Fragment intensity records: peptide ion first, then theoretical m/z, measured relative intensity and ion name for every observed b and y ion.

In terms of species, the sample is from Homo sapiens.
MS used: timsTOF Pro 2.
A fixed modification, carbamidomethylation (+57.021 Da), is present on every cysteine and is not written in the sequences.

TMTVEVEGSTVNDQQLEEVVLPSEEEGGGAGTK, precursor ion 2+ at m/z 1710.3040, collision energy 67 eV
[490.262 383] [y6]
[562.254 227] [b5]
[676.326 312] [y8]
[790.365 78] [b7]
[934.419 227] [b9]
[1021.443 484] [y11]
[1118.496 1000] [y12]
[1134.535 469] [b11]
[1231.580 281] [y13]
[1330.649 94] [y14]
[1429.717 102] [y15]
[1491.663 78] [b14]
[1558.760 70] [y16]
[1619.722 156] [b15]
[1687.802 164] [y17]
[1861.848 445] [b17]

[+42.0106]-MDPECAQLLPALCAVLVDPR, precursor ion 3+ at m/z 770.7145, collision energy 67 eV
[272.172 1000] [y2]
[289.085 401] [b2]
[387.199 240] [y3]
[486.267 54] [y4]
[515.181 287] [b4]
[599.351 329] [y5]
[605.834 449] [y11^2]
[675.211 144] [b5]
[698.420 389] [y6]
[769.457 287] [y7]
[874.307 72] [b7]
[898.482 281] [y16^2]
[929.487 473] [y8]
[987.391 287] [b8]
[1011.529 389] [y18^2]
[1042.571 377] [y9]
[1210.661 263] [y11]
[1323.745 66] [y12]

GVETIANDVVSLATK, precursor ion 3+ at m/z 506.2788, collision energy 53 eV
[248.160 1000] [y2]
[286.140 565] [b3]
[319.198 450] [y3]
[387.187 473] [b4]
[432.282 466] [y4]
[519.314 847] [y5]
[616.348 351] [y12^2]
[618.382 351] [y6]
[800.378 328] [b8]

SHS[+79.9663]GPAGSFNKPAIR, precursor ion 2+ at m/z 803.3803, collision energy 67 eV
[225.098 750] [b2]
[456.293 690] [y4]
[584.388 667] [y5]
[617.208 595] [b6]
[674.229 1000] [b7]
[698.431 393] [y6]
[989.553 595] [y9]
[1022.373 667] [b10]
[1157.643 417] [y11]
[1214.664 440] [y12]